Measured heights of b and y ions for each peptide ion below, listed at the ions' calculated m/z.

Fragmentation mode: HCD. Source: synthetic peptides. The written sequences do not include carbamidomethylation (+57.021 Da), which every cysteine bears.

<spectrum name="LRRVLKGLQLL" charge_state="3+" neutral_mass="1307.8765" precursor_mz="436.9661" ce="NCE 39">
<mzs>132.102 213.650 245.186 263.185 270.192 319.727 383.774 412.285 426.294 468.827 525.362 532.856 589.398 598.404 638.446 823.562 936.647</mzs>
<intensities>42 9 12 4 3 11 15 26 5 39 7 100 7 1 12 4 3</intensities>
<ann>"y(1)" "b(3)++" "y(2)" "b(4)++" "b(2)" "b(5)++" "b(6)++" "b(7)++" "b(3)" "b(8)++" "b(4)" "b(9)++" "b(10)++" "y(10)++" "b(5)" "b(7)" "b(8)"</ann>
</spectrum>

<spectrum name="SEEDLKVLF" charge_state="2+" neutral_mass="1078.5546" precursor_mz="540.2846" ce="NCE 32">
<mzs>166.086 217.082 279.170 346.124 378.239 461.151 506.334 574.235 619.418 702.330 734.445 801.399 863.487 914.483</mzs>
<intensities>76 100 21 9 2 18 19 24 15 12 12 52 26 18</intensities>
<ann>"y(1)" "b(2)" "y(2)" "b(3)" "y(3)" "b(4)" "y(4)" "b(5)" "y(5)" "b(6)" "y(6)" "b(7)" "y(7)" "b(8)"</ann>
</spectrum>

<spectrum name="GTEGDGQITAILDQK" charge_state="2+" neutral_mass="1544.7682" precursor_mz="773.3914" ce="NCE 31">
<mzs>147.113 159.076 275.171 288.119 345.140 390.198 460.167 503.282 517.189 616.366 645.247 687.404 758.332 788.451 859.379 901.535 930.416 1029.594 1043.500 1086.615 1201.642 1258.664</mzs>
<intensities>10 17 44 5 4 46 11 77 3 37 7 41 6 100 2 65 4 13 2 35 12 30</intensities>
<ann>"y(1)" "b(2)" "y(2)" "b(3)" "b(4)" "y(3)" "b(5)" "y(4)" "b(6)" "y(5)" "b(7)" "y(6)" "b(8)" "y(7)" "b(9)" "y(8)" "b(10)" "y(9)" "b(11)" "y(10)" "y(11)" "y(12)"</ann>
</spectrum>

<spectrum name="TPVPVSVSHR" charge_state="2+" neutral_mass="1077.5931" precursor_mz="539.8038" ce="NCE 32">
<mzs>175.119 199.108 293.159 298.176 312.178 342.693 391.219 395.229 399.210 440.754 489.280 494.297 498.278 585.310 684.379 781.432 880.500 977.553</mzs>
<intensities>5 23 1 17 1 1 27 1 3 5 2 1 2 12 6 100 11 1</intensities>
<ann>"y(1)" "b(2)" "y(5)++" "b(3)" "y(2)" "y(6)++" "y(7)++" "b(4)" "y(3)" "y(8)++" "y(9)++" "b(5)" "y(4)" "y(5)" "y(6)" "y(7)" "y(8)" "y(9)"</ann>
</spectrum>

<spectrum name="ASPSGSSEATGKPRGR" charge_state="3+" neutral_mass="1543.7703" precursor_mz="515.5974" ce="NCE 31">
<mzs>159.076 421.751 485.294 486.273 529.789 573.305 601.815 645.331 685.837 693.858</mzs>
<intensities>11 6 1 3 9 9 57 100 2 83</intensities>
<ann>"b(2)" "y(8)++" "y(4)" "y(9)++" "y(10)++" "y(11)++" "y(12)++" "y(13)++" "b(15)++" "y(14)++"</ann>
</spectrum>

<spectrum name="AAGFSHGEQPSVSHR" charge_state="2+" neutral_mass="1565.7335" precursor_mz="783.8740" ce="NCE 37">
<mzs>143.081 175.119 200.103 312.178 399.210 498.278 567.276 571.262 585.310 610.792 628.284 628.289 682.363 684.326 712.837 748.355 757.326 810.422 885.385 939.464 996.486 1133.545 1220.577</mzs>
<intensities>7 30 15 3 17 2 28 8 2 11 8 8 71 2 9 3 11 27 14 21 100 25 20</intensities>
<ann>"b(2)" "y(1)" "b(3)" "y(2)" "y(3)" "y(4)" "y(10)++" "b(6)" "y(5)" "y(11)++" "b(7)" "b(13)++" "y(6)" "y(12)++" "y(13)++" "y(14)++" "b(8)" "y(7)" "b(9)" "y(8)" "y(9)" "y(10)" "y(11)"</ann>
</spectrum>